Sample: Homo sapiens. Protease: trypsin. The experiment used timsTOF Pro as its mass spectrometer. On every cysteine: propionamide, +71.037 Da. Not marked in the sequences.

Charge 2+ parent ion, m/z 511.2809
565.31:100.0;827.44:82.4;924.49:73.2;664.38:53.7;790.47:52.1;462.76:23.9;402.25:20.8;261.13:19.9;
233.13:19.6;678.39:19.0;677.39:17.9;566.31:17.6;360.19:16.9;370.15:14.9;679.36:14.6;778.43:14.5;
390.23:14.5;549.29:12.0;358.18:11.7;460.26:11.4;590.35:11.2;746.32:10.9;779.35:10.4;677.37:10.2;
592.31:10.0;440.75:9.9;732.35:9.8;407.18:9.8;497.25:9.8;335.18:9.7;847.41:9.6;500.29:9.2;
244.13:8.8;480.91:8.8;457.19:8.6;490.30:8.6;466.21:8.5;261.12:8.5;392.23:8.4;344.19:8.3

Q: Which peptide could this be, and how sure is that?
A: PPYVYAVGR (very strong, 99%)

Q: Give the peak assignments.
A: y4 = 402.25 | y5 = 565.31 | y6 = 664.38 | y7 = 827.44 | y8 = 924.49 | y8 2+ = 462.76 | b3 = 358.18 | int(PY-CO) = 233.13 | int(PY) = 261.13 | int(PYV) = 360.19

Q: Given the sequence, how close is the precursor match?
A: We calculate m/z 511.2769, so the error is +7.8 ppm.